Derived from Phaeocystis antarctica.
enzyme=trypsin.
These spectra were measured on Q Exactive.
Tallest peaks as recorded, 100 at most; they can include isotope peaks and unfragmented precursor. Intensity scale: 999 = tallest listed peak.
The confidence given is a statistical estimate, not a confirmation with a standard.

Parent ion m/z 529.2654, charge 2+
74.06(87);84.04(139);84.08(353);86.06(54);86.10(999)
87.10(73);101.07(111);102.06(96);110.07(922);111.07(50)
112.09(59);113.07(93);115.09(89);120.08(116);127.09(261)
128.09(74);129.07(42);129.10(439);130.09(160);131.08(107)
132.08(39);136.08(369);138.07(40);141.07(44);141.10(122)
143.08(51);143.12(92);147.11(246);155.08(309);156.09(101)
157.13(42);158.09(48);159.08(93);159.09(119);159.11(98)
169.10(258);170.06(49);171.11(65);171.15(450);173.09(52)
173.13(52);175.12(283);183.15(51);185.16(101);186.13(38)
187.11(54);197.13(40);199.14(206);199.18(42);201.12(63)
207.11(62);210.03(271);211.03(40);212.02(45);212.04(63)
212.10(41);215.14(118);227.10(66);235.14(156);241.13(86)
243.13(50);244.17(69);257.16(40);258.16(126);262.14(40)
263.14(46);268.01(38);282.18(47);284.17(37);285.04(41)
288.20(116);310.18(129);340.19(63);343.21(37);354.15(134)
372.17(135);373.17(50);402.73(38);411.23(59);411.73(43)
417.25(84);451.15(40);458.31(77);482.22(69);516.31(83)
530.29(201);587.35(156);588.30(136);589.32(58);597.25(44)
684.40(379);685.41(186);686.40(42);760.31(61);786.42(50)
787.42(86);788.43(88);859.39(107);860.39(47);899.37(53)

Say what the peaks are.
  147.11 y1 +K
  310.18 y2 +Y
  482.22 y4 +GD
  597.25 y5 +D
  760.31 y6 +Y
  859.39 y7 +V
  199.14 b2 +VV
  129.10 y1-H2O
  130.09 y1-NH3
  171.15 a2
  84.08 K-NH3 immonium
  136.08 Y immonium
  860.39 y7 13C

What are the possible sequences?
VVVYDGDYK (secure, 99%)